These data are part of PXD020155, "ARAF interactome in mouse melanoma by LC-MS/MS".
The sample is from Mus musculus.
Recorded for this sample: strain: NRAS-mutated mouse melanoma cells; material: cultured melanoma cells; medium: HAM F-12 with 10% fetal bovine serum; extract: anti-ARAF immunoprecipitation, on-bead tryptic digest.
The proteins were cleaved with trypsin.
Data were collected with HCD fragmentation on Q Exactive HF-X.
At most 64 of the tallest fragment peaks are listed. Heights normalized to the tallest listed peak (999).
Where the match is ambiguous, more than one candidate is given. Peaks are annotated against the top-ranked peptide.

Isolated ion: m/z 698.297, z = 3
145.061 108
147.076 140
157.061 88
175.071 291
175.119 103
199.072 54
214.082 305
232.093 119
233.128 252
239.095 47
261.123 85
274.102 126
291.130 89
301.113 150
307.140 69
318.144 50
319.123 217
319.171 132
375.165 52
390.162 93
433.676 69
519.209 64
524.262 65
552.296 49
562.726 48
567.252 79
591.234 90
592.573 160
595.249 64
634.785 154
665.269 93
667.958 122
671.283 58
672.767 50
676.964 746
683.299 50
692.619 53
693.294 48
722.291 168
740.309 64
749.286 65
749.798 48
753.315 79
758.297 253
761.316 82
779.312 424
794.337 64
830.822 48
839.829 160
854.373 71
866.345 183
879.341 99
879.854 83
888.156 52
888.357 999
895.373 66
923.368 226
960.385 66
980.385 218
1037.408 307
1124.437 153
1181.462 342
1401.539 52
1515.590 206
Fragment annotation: 175.12 y1; 524.26 y3; 634.79 y9(2+); 794.34 y12(2+); 895.37 y14(2+); 683.30 y10-18(2+); 761.32 b7-64; 676.96 parent-64(3+); 692.62 parent-17(3+)
What it could be:
1) M[Oxidation]RSDGFDEESQRDYWR (0.90)
PTMs: oxidation on M1 | Calculated mass: 2091.8705 Da | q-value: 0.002 | Source protein: NKAP domain containing 1 (Nkapd1, E9PUQ3) | Protein positions: 59-74 | Protein's organism: Mus musculus | Observed mass: 2091.869 Da